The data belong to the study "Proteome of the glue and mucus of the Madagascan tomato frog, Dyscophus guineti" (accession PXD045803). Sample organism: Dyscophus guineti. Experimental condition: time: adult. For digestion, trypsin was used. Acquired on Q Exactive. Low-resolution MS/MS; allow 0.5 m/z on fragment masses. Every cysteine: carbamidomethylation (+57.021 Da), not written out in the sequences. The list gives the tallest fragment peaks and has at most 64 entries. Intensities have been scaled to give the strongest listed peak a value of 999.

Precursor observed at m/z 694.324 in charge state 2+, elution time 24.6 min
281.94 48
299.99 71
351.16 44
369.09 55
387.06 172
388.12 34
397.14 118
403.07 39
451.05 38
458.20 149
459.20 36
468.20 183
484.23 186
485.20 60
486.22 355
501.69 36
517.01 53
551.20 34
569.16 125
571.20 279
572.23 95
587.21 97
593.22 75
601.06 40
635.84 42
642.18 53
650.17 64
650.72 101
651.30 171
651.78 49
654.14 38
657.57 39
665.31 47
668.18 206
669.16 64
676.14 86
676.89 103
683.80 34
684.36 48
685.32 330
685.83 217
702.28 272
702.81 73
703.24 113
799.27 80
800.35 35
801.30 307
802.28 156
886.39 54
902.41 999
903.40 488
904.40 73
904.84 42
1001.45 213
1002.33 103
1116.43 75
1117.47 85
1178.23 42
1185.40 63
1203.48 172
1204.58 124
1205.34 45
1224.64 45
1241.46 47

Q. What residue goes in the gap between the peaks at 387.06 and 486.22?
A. The gap is 99.16, which matches valine (V), residue mass 99.07.

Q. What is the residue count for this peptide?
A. The peptide has 13 residues.

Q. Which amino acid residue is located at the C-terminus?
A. Lysine, symbol K.

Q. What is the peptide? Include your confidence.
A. SPSDVTVMSSSYK (prob. 99%)

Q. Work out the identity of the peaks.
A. b4-18 = 369.09, b4 = 387.06, b4 M+1 = 388.12, y3 = 397.14, a5 = 458.20, b5-18 = 468.20, y4 = 484.23, y4 M+1 = 485.20, b5 = 486.22, b6-18 = 569.16, y5 = 571.20, y5 M+1 = 572.23, b6 = 587.21, y12^2 = 651.30, b7-18 = 668.18, b7-18 M+1 = 669.16, y6-18 = 684.36, p-18^2 = 685.32, y6 = 702.28, b8-18 = 799.27, b8-18 M+1 = 800.35, y7 = 801.30, y7 M+1 = 802.28, b9-18 = 886.39, y8 = 902.41, y8 M+1 = 903.40, b9 = 904.40, y9 = 1001.45, y9 M+1 = 1002.33, y10 = 1116.43, y11-18 = 1185.40, y11 = 1203.48, y11 M+1 = 1204.58, b12 = 1241.46

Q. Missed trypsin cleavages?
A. Missed cleavages: none.

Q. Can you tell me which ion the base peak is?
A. The identity of the m/z 902.41 peak is y8: the last 8 residues (TVMSSSYK), charge 1+.

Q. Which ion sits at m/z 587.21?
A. That's b6 at m/z 587.21, in other words the first 6 residues (SPSDVT), charge 1+.

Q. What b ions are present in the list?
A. b4, b5, b6, b9 and b12.